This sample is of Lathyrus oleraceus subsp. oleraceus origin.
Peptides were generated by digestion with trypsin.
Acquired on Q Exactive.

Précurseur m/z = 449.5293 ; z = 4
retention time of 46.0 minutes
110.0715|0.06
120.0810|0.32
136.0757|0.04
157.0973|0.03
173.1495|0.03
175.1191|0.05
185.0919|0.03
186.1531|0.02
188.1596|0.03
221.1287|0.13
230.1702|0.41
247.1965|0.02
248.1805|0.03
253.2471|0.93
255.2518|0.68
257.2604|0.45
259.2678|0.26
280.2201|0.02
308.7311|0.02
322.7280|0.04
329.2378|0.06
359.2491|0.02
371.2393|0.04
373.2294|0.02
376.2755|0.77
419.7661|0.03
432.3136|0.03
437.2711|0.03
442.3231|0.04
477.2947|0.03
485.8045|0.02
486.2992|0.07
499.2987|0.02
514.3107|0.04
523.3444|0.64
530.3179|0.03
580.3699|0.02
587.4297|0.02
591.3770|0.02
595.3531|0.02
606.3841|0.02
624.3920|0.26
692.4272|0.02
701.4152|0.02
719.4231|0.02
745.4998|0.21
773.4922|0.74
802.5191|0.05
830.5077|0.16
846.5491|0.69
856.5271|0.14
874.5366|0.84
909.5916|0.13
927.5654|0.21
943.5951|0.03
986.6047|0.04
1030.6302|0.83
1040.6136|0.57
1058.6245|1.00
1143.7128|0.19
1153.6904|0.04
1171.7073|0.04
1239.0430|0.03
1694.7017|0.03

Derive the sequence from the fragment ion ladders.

Precursor m/z 449.5293 at 4+ works out to 1794.088 Da neutral mass.

Take water plus a proton (19.018) as the start and read the y series from the C-terminus:
y1 376.2755: +357.2577 = K(+229.16)
y2 523.3444: +147.0689 = F
y3 624.3920: +101.0476 = T
Subtracting the last y ion from MH+: 1170.70 = a gap of unknown composition

We read the b series from the N-terminus, starting from a proton (1.007):
b1 587.4297: +586.4224 = K(+229.16) with the terminal +229.16
b(n) 773.4922: +186.0625 = a gap that could be W, or A + D, or E + G
b(n) 874.5366: +101.0444 = T
b(n) 1058.6245: +184.0879 = a gap that could be P + S
b(n) 1171.7073: +113.0828 = L/I
MH+ less water exceeds the last b ion by 605.38, corresponding to a gap of unknown composition

Partial sequence: (tmt)-K(tmt)[186.0625]T[184.0879]LTFK(tmt). Any L could be I.

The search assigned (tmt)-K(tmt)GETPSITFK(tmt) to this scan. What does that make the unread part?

Gap 186.0625 -> GE (186.064)
Gap 184.0879 -> PS (184.085)
Calculated mass 1794.086 Da; observed 1794.088 Da.

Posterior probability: 99%
Peak identities: immonium F at 120.08; internal-PS-CO at 157.10; internal-PS at 185.09; intact tag at 230.17; b_2²⁺ at 322.73; y_1-NH3 at 359.25; y_1 at 376.28; b_5-H2O²⁺ at 477.29; b_5²⁺ at 486.30; y_2 at 523.34; b_1 at 587.43; y_3-H2O at 606.38; y_3 at 624.39; b_9-H2O²⁺ at 701.42; a_3 at 745.50; b_3 at 773.49; a_4 at 846.55; b_4-H2O at 856.53; b_4 at 874.54; a_6 at 1030.63; b_6-H2O at 1040.61; b_6 at 1058.62; a_7 at 1143.71; b_7-H2O at 1153.69; b_7 at 1171.71